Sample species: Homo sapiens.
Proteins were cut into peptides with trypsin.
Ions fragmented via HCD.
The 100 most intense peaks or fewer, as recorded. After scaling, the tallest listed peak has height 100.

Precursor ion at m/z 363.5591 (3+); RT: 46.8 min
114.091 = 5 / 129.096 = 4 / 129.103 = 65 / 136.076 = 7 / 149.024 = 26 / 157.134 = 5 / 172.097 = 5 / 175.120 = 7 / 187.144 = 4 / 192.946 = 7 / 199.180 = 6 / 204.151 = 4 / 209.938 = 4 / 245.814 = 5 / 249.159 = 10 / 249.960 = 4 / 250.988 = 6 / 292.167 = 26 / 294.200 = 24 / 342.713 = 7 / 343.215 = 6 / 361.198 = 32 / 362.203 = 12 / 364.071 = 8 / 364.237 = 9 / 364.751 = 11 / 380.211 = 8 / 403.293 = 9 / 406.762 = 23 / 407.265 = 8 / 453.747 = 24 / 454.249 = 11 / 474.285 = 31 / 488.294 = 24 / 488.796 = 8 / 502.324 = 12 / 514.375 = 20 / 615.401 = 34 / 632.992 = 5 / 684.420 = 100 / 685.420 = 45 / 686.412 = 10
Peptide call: LYKPILWR
Est. probability: 0.99
Other candidates: nothing close
Modifications: none; Formula: C55H85N13O10; Theoretical neutral mass: 1087.6542 Da; Mass error: +1.1 ppm; Bond coverage: 6 of 7; Source protein: Condensin-2 complex subunit G2 (NCAPG2, Q86XI2); Residues: 330-337; Protein's organism: Homo sapiens; Order taken from the database: P4-I5
Fragment annotation: 684.420 -> y5 | 685.420 -> y5 iso1 | 361.198 -> y2 | 474.285 -> y3 | 292.167 -> int YK | 488.294 -> y7²⁺ | 406.762 -> y6²⁺ | 362.203 -> y2 iso1 | 249.159 -> a2 | 407.265 -> y6²⁺ iso1 | 488.796 -> y7²⁺ iso1 | 342.713 -> y5²⁺ | 175.120 -> y1 | 136.076 -> immonium Y | 343.215 -> y5²⁺ iso1